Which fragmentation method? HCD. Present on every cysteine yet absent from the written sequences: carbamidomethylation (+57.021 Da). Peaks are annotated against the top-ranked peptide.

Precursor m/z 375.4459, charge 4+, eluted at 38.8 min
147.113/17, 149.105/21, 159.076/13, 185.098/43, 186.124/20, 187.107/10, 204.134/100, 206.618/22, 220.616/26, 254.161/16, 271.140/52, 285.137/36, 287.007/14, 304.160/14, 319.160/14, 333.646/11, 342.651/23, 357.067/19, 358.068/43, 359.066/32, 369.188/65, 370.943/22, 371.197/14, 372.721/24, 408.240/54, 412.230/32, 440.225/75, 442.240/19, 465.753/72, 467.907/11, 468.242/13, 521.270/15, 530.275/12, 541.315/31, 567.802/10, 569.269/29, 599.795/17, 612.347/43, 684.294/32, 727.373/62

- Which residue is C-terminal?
  It is lysine (K).

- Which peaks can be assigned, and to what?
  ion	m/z
y1	147.11
b3++	185.10
y2-H2O	186.12
y2-NH3	187.11
y2	204.13
b4++	220.62
b2	254.16
b5++	285.14
y3	319.16
b6-H2O++	333.65
b6++	342.65
b3	369.19
prec-H2O++++	370.94
prec-H2O++++ iso1	371.20
y7++	372.72
y8++	408.24
a4	412.23
b4	440.23
int DAVR	442.24
y9++	465.75
y13+++	467.91
y13+++ iso1	468.24
y10-H2O++	521.27
y10++	530.28
b5	569.27
b6	684.29

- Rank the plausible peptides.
  1. PRDAEDAVRGLDGK, 0.99

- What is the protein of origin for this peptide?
  Serine/arginine-rich splicing factor 7 (SRSF7, Q16629), residues 57 to 70.

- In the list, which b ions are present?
  b2, b3, b4, b5 and b6.

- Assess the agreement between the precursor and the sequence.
  m/z (calc) = 375.4457; error = +0.6 ppm.

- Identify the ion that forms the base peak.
  m/z 204.134, ion y2, the last 2 residues (GK), charge 1+.